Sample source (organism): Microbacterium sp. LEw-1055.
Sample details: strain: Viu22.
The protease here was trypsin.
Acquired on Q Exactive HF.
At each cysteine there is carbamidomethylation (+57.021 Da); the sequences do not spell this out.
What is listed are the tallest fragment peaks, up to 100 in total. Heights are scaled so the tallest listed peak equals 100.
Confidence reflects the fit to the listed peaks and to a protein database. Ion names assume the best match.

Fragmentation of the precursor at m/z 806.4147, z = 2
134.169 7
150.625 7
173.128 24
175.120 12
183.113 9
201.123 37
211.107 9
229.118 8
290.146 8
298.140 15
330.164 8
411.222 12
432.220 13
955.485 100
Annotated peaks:
* 175.120 = y_1
* 432.220 = y_3
* 955.485 = y_8
* 229.118 = b_2
* 211.107 = b_2-18
* 298.140 = b_3-18
* 411.222 = b_4-18
* 201.123 = a_2
* 330.164 = int SIE
Candidate sequences:
  EVSIEVPPLTDQER [90%]
Modified residues: none; Calculated monoisotopic mass: 1610.8152 Da; Mass error: -0.2 ppm; Share of listed intensity explained: 80%; Bond coverage: 4 of 13; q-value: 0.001; Neutral mass: 1610.815 Da; Order not fixed by the main ion series: E1-V2, S3-V6, P7-D11, Q12-E13